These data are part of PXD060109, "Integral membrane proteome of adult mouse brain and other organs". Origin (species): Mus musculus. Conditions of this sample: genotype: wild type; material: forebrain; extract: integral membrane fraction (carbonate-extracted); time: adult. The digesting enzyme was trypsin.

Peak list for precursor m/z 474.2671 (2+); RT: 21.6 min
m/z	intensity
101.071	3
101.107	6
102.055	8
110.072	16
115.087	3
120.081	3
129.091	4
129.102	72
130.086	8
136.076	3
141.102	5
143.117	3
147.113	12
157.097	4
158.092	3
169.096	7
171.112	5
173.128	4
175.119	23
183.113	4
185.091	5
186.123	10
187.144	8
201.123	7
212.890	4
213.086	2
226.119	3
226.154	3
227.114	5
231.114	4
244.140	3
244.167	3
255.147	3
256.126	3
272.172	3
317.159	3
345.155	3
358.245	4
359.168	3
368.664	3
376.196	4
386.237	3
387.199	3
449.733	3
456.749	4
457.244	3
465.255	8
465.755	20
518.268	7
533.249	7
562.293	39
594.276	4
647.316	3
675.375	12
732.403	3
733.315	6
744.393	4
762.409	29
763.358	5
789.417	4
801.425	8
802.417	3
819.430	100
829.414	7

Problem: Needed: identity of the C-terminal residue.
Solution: Arginine, R.

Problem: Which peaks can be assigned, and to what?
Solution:
* 175.119 = y1 +R
* 376.196 = y3 +NS
* 562.293 = y5 +SV
* 675.375 = y6 +I
* 762.409 = y7 +S
* 819.430 = y8 +G
* 186.123 = b2 +KG
* 386.237 = b4 +SI
* 158.092 = y1-NH3
* 244.140 = y2-H2O
* 359.168 = y3-NH3
* 744.393 = y7-H2O
* 801.425 = y8-H2O
* 169.096 = b2-NH3
* 255.147 = b3-H2O
* 256.126 = b3-NH3
* 101.107 = a1
* 358.245 = a4
* 465.755 = precursor-NH3^2+
* 173.128 = internal-SI-CO
* 183.113 = internal-SI-H2O
* 201.123 = internal-SI

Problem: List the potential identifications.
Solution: KGSISVNSR [very strong, 99%]

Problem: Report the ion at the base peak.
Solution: m/z 819.430 is due to y8, that is, the last 8 residues (GSISVNSR), charge 1+.

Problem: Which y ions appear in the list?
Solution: y1, y3, y5, y6, y7 and y8.

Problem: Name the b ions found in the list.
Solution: b2 and b4.

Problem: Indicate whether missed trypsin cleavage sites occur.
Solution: n = 1; after K1.